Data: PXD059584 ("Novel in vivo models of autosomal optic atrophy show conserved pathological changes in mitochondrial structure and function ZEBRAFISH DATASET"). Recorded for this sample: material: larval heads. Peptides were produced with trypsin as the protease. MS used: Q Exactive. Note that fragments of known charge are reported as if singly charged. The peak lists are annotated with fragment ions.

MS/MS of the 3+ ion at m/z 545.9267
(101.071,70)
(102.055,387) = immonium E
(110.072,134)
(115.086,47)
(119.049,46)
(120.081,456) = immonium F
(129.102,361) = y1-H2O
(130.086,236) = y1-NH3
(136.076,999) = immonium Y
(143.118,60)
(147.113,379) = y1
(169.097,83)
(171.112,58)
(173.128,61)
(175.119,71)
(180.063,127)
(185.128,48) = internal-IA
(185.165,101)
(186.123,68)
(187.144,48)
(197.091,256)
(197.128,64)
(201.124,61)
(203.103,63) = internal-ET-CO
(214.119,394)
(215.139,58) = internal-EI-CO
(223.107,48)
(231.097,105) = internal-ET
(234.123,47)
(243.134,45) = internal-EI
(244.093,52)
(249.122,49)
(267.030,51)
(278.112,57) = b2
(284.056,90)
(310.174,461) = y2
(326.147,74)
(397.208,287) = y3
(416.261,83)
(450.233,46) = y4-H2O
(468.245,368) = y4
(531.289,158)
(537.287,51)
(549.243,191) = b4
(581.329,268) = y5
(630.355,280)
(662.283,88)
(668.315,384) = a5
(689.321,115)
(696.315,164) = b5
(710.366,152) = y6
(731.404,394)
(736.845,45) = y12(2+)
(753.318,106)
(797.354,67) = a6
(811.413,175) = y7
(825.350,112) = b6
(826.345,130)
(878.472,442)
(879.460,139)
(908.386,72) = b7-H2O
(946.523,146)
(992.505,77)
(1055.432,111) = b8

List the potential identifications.
1) YNRDFETEIASYK - very high

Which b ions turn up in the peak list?
b2, b4, b5, b6 and b8.